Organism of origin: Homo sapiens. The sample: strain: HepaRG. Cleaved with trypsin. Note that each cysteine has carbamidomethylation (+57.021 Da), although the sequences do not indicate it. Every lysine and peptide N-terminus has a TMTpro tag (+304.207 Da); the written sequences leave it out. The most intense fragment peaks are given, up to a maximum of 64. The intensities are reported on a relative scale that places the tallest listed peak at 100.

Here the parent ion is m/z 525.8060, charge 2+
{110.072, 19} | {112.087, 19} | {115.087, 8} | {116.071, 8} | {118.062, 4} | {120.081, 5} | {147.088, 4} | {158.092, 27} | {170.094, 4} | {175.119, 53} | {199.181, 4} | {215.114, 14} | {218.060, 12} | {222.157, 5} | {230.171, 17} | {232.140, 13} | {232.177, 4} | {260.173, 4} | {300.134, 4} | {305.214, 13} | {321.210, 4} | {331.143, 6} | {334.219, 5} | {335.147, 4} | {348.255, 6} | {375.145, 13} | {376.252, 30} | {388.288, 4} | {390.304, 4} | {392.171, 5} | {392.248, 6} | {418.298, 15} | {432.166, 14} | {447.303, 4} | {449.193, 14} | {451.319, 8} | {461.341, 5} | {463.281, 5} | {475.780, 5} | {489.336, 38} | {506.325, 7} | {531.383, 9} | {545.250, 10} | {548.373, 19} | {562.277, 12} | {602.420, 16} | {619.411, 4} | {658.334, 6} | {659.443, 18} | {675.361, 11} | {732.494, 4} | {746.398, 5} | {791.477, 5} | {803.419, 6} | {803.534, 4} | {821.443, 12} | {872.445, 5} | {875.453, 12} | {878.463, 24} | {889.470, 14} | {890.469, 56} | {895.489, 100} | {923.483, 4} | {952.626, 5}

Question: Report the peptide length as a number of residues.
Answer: It has 7 residues.

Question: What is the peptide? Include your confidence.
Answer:
1. ALLGCGR (confident, 99%)

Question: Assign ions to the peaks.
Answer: immonium R-NH3 at 112.087; y1-NH3 at 158.092; y1 at 175.119; y2-NH3 at 215.114; y2 at 232.140; intact tag at 305.214; int. LGC at 331.143; a1 at 348.255; y3-NH3 at 375.145; b1 at 376.252; y3 at 392.171; y4-NH3 at 432.166; y4 at 449.193; a2 at 461.341; b2 at 489.336; y5-NH3 at 545.250; y5 at 562.277; b3 at 602.420; y6-NH3 at 658.334; b4 at 659.443; y6 at 675.361

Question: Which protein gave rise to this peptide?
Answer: Aldehyde dehydrogenase family 3 member B1 (ALDH3B1, P43353), residues 296 to 302.

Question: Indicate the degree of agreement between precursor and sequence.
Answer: Calculated m/z 525.8061 implies an error of -0.2 ppm.